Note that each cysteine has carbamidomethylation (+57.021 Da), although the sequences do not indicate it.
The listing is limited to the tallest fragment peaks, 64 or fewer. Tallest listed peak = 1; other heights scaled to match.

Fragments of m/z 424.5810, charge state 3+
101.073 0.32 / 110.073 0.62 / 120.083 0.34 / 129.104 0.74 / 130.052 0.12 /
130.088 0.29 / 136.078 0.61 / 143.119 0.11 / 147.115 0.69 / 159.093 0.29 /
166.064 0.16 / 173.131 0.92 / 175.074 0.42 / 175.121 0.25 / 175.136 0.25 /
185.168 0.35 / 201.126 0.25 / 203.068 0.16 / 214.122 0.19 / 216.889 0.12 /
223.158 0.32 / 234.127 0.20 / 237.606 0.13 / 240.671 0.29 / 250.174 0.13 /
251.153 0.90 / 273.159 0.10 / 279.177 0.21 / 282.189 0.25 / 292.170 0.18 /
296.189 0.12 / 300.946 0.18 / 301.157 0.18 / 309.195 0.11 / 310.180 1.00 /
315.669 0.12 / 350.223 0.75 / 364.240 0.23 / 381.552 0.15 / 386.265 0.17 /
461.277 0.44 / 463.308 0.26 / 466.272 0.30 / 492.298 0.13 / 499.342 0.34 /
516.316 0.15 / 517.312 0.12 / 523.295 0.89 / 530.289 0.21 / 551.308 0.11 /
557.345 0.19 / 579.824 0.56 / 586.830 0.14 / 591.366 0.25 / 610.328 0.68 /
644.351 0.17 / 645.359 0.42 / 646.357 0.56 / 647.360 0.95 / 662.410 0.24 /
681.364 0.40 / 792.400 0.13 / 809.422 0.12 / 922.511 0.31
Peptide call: VLHIQASGGVYK 0.99
Formula: C58H94N16O16
Matched intensity: 54%
Bond coverage: 10 of 11
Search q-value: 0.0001
Protein: FMN dependent NADH:quinone oxidoreductase (azoR, A0A2R7ZZ54)
Precursor neutral mass: 1270.721 Da
Order not fixed by the main ion series: G9-V10
Ion assignments:
y1	147.12
y2	310.18
y4	466.27
y5	523.30
y6	610.33
y7	681.36
y8	809.42
y9	922.51
y10^2	530.29
y11^2	586.83
b3	350.22
b4	463.31
b5	591.37
b5^2	296.19
b6	662.41
y1-H2O	129.10
y1-NH3	130.09
y2-H2O	292.17
y8-NH3	792.40
a2	185.17
internal GGV	214.12
internal LH-CO	223.16
internal LH	251.15
internal LHI	364.24
internal LHIQ	492.30
imm Q	101.07
imm H	110.07
imm Y	136.08

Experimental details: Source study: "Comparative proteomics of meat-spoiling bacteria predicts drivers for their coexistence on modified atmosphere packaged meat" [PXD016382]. The enzyme used for digestion was trypsin. Recorded with HCD fragmentation (instrument: Q Exactive HF-X).